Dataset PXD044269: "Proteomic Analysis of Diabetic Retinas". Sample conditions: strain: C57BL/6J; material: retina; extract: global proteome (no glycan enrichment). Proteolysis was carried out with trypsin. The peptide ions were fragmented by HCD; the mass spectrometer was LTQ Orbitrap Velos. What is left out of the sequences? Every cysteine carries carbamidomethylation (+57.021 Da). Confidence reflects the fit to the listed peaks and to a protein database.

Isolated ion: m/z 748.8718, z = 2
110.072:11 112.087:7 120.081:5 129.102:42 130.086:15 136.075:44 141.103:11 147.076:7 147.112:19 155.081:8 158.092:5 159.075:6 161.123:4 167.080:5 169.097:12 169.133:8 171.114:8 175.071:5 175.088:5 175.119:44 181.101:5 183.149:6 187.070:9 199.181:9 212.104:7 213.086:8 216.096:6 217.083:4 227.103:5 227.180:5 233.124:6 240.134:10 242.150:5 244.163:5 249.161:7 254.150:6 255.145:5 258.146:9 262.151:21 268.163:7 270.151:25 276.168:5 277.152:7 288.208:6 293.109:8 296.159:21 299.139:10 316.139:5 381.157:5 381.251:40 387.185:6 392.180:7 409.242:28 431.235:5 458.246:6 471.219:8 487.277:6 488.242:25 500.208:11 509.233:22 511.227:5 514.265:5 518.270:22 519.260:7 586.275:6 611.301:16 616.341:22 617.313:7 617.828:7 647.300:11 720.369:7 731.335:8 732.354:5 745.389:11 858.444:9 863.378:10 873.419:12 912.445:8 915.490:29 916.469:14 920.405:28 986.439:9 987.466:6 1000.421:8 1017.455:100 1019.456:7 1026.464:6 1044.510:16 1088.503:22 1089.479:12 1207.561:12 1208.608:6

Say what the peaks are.
112.087  immonium R-NH3
155.081  a2
158.092  y1-NH3
175.119  y1
268.163  a3
296.159  b3
381.251  a4
409.242  b4
431.235  y3
509.233  y9++
518.270  y4
616.341  b7-H2O
647.300  y5
731.335  y6-NH3
732.354  b8-NH3
863.378  y7
920.405  y8
1000.421  y9-NH3
1017.455  y9
1088.503  y10

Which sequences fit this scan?
#1 [Gln->pyro-Glu]-QALIAPGDTESQQR (prob. 0.99)

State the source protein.
Talin-2 (Tln2, Q71LX4), residues 1174 to 1187.

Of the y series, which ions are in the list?
y1, y3, y4, y5, y7, y8, y9 and y10.